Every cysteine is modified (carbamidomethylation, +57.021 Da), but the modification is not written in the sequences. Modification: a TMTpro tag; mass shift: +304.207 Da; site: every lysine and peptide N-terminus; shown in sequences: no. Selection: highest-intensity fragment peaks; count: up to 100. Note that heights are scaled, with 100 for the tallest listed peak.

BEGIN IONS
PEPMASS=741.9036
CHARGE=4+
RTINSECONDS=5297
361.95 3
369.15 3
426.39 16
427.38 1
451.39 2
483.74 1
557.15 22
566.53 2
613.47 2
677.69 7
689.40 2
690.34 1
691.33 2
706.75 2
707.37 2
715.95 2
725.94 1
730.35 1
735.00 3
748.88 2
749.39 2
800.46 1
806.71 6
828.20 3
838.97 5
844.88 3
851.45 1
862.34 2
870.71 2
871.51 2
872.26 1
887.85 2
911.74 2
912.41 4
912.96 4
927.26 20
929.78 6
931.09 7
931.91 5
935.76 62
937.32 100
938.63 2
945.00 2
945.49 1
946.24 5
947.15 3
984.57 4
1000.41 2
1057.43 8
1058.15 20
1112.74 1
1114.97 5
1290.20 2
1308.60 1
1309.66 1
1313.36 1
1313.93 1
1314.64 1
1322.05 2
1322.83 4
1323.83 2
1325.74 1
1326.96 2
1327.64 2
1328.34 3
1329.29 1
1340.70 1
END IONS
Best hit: KIFDLQDWSQEDERDK
Probability correct: 99%
Modifications: only the fixed ones; Molecular formula: C113[13C]21H209N27[15N]6O41; Calculated monoisotopic mass: 2963.5810 Da; Mass error: +1.4 ppm; Bond coverage: 9 of 15; Source protein: Succinate--CoA ligase [ADP-forming] subunit beta, mitochondrial (Sucla2, Q9Z2I9); Organism: Mus musculus; Stretches of unproven order: K1-I2, S9-Q10, E11-E13, R14-K16
What each peak is: y3++ = 361.95 | b4++ = 557.15 | b6++ = 677.69 | b7++ = 735.00 | y10++ = 806.71 | b8++ = 828.20 | y11++ = 870.71 | y12++ or b10-NH3++ = 927.26 | b10++ = 935.76 | y13++ = 984.57 | y14++ = 1058.15

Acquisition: The sample was prepared from Mus musculus. Experimental condition: material: retina; mixed conditions: nine mouse strains at 4, 12 and 18 months, both sexes, plus pooled carrier channel. The proteins had been digested by trypsin. Instrument and fragmentation method: Orbitrap Eclipse, CID. MS2 resolution: low (0.5 m/z tolerance).